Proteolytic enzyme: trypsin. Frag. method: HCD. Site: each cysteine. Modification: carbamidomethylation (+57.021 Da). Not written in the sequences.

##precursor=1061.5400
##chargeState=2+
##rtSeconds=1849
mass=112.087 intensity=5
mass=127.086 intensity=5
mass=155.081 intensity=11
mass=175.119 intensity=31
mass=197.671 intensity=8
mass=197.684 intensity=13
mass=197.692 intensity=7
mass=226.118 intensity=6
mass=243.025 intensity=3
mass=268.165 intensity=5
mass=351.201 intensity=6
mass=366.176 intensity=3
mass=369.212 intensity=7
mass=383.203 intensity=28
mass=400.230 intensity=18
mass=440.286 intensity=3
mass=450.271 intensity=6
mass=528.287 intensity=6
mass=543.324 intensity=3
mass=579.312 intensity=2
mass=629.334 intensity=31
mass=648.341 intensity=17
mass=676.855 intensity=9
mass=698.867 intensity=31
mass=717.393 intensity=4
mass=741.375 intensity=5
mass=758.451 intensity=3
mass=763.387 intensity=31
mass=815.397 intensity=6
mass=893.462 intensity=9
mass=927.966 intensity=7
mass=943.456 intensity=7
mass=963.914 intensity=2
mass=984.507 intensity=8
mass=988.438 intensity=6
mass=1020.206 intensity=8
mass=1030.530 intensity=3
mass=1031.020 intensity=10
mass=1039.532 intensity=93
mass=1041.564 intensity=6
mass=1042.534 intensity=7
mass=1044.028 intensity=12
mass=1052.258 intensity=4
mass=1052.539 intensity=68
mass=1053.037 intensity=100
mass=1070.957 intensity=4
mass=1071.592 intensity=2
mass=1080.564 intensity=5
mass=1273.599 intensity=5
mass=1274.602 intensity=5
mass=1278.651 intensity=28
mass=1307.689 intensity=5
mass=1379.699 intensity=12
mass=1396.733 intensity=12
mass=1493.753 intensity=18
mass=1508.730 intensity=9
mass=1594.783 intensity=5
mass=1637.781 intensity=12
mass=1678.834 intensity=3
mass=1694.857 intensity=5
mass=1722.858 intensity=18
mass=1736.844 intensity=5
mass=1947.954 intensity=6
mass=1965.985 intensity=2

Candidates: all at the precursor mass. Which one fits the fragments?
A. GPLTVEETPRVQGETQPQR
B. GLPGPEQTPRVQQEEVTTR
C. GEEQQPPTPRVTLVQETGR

Select A (GPLTVEETPRVQGETQPQR). Compare the matched b and y ions: 21 for A, 4 for B and 2 for C.

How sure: high, 99%
Assigned peaks: 112.087 is R-NH3 immonium, 127.086 is a2, 155.081 is b2, 175.119 is y1, 226.118 is internal QP, 268.165 is b3, 351.201 is b4-H2O, 369.212 is b4, 383.203 is y3-NH3, 400.230 is y3, 450.271 is b5-H2O, 528.287 is y4, 579.312 is b6-H2O, 629.334 is y5, 648.341 is y11²⁺, 698.867 is y12²⁺, 763.387 is y13²⁺, 815.397 is y7, 927.966 is y16²⁺, 943.456 is y8, 984.507 is y17²⁺, 1042.534 is y9, 1052.539 is precursor-H2O²⁺, 1053.037 is precursor-NH3²⁺, 1080.564 is b10, 1278.651 is y11-NH3, 1307.689 is b12, 1379.699 is y12-NH3, 1396.733 is y12, 1493.753 is b14, 1508.730 is y13-NH3, 1637.781 is y14-NH3, 1694.857 is a16, 1722.858 is b16, 1736.844 is y15-NH3, 1947.954 is b18